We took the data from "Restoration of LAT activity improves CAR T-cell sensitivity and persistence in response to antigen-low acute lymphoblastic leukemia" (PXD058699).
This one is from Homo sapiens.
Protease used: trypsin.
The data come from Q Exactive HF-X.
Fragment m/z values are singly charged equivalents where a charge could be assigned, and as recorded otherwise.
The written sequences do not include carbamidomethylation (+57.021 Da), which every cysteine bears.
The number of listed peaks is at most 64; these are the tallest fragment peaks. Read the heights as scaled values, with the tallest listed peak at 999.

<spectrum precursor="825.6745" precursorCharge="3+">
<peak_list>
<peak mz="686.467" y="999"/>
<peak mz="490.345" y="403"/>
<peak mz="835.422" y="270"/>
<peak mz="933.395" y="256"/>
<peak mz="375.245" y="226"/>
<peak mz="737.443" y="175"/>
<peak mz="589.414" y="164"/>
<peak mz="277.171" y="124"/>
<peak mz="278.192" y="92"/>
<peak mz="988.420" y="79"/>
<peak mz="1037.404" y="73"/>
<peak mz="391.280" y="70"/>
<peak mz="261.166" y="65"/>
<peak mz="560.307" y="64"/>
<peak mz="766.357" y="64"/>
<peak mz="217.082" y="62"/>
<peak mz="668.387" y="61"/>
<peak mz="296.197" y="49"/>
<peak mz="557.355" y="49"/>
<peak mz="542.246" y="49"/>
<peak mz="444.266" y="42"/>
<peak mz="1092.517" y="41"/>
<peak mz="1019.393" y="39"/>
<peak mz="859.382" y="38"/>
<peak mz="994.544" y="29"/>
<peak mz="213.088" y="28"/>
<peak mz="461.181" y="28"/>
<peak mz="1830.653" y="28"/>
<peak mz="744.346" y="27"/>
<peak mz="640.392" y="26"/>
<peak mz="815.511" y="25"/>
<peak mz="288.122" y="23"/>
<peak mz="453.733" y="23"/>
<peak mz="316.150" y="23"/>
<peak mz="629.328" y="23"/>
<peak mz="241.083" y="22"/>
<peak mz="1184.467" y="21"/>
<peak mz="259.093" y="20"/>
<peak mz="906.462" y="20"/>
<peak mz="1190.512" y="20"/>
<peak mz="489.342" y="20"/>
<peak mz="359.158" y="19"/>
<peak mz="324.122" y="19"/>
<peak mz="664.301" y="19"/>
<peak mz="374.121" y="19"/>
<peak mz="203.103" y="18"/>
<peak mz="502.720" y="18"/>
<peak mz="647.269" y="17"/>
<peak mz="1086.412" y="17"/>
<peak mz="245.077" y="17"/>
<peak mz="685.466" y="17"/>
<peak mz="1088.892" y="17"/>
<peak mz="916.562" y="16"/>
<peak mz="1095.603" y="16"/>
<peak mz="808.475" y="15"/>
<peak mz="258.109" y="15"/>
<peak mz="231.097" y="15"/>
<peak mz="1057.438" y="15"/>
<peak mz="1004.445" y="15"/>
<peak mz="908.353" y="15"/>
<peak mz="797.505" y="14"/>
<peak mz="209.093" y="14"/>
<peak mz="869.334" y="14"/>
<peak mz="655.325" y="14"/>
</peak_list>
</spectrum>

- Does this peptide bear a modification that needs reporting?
  Yes. On the peptide: phosphorylation on T16, phosphorylation on S18 and a heavy SILAC label on R21.

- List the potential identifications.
  TDVSNFDEEFTGEAPT[Phospho]LS[Phospho]PPR[Label:13C(6)]
Estimated confidence: 99%

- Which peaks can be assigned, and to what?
  217.082 b2 | 258.109 int. GEA | 261.166 y2-17 | 278.192 y2 | 288.122 int. TGE | 316.150 b3 | 359.158 int. TGEA | 374.121 int. DEE | 375.245 y3 | 444.266 y4-98 | 453.733 y8-98^2 | 502.720 y8^2 | 542.246 y4 | 557.355 y5-98 | 647.269 b6-17 | 655.325 y5 | 664.301 b6 | 835.422 y7-98 | 906.462 y8-98 | 908.353 b8 | 933.395 y7 | 1004.445 y8 | 1019.393 b9-18 | 1037.404 b9 | 1092.517 y10-98 | 1184.467 b10 | 1190.512 y10

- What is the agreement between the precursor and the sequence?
  The calculated value is m/z 825.6747, and the resulting error is -0.3 ppm.